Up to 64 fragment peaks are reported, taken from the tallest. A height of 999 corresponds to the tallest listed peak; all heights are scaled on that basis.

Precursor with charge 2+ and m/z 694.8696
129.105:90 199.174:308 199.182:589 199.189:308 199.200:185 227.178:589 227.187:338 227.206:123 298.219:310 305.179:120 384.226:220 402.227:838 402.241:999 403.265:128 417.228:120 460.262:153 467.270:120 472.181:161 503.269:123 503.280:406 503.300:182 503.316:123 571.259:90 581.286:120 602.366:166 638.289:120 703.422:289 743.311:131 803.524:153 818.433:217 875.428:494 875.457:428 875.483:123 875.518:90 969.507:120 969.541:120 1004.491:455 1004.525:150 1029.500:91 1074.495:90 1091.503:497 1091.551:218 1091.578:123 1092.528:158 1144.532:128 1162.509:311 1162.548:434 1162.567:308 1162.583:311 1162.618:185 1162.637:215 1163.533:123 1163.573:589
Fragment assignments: y3 +GTK at 305.179, y4 +P at 402.241, y5 +T at 503.280, y6 +V at 602.366, y7 +T at 703.422, y8 +D at 818.433, y9 +G at 875.457, y10 +E at 1004.491, y11 +S at 1091.503, y12 +A at 1162.567, b2 +LI at 227.178, b3 +A at 298.219, y1-H2O at 129.105, y4-H2O at 384.226, y11-NH3 at 1074.495, y12-H2O at 1144.532, b10-H2O at 969.507, a2 at 199.182
Likeliest peptide: LIASEGDTVTPGTK, 99%
PTMs: none
Calculated monoisotopic mass: 1387.7195 Da
Mass error: +3.7 ppm
Matched intensity: 44%
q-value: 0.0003
Observed mass: 1387.725 Da
Order not fixed by the main ion series: G12-K14

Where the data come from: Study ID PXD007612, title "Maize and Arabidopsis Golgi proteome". The study's record names Arabidopsis thaliana and Zea mays. Proteins were subjected to digestion with trypsin. Mass spectrometer used: TripleTOF 5600.